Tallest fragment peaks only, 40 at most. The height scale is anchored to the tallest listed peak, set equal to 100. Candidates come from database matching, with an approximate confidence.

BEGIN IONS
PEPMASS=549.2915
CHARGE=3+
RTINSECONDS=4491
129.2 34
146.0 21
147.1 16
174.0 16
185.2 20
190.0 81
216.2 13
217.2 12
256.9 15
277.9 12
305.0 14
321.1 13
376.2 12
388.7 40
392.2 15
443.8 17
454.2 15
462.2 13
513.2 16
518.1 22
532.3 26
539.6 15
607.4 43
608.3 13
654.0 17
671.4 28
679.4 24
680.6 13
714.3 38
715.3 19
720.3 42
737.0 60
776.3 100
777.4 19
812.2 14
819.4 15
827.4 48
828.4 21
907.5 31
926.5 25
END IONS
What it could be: {"(ac)-MMGRPVLVLSQNMK": 0.99}
PTMs: acetylation on the N-terminus
Monoisotopic mass: 1644.8514 Da
Error: +0.8 ppm
Measured neutral mass: 1644.853 Da
Peak assignments: {"y13^2": 737.0, "b7": 827.4, "y5": 607.4, "y6": 720.3, "b6": 714.3, "y12^2": 671.4, "b8": 926.5, "b4": 518.1, "a1": 146.0, "b7 iso1": 828.4, "b6 iso1": 715.3, "b1": 174.0, "y7": 819.4, "y3": 392.2, "b2": 305.0, "y5 iso1": 608.3}

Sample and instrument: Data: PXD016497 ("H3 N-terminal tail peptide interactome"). Source organism: Xenopus laevis. Recorded for this sample: material: egg extract; extract: biotinylated H3.3 N-terminal tail peptide pull-down, streptavidin beads. Protease: trypsin. Fragmentation: HCD; instrument: Orbitrap Fusion. The fragment scans are low resolution (about ±0.5 m/z).